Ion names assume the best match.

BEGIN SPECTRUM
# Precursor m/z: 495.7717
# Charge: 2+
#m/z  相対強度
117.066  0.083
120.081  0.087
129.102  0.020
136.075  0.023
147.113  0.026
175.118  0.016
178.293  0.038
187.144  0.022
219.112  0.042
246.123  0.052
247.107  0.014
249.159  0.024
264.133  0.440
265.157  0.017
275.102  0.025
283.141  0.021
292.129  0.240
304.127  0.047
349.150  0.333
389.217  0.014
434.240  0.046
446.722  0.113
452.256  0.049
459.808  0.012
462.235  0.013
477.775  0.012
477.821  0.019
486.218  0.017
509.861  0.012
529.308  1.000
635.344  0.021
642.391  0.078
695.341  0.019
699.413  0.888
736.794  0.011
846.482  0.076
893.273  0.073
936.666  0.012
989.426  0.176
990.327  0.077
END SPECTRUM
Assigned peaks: 175.118 y1, 529.308 y5, 265.157 y5++, 642.391 y6, 699.413 y7, 846.482 y8, 292.129 b2, 349.150 b3, 462.235 b4, 117.066 a1, 264.133 a2, 434.240 a4, 120.081 imm. F
Best hit: [Carbamidomethyl]-SFGLPSIGR 0.65
Observed mass: 989.529 Da

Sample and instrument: This sample is of Mus musculus origin. Experimental condition: material: CD4+ effector T cells; extract: Strep-Tactin affinity purification of PD-1 complexes. Protein digestion was performed with trypsin. These spectra were measured on Orbitrap Fusion Lumos. Charge deconvolution was applied to those fragments whose charge was readable.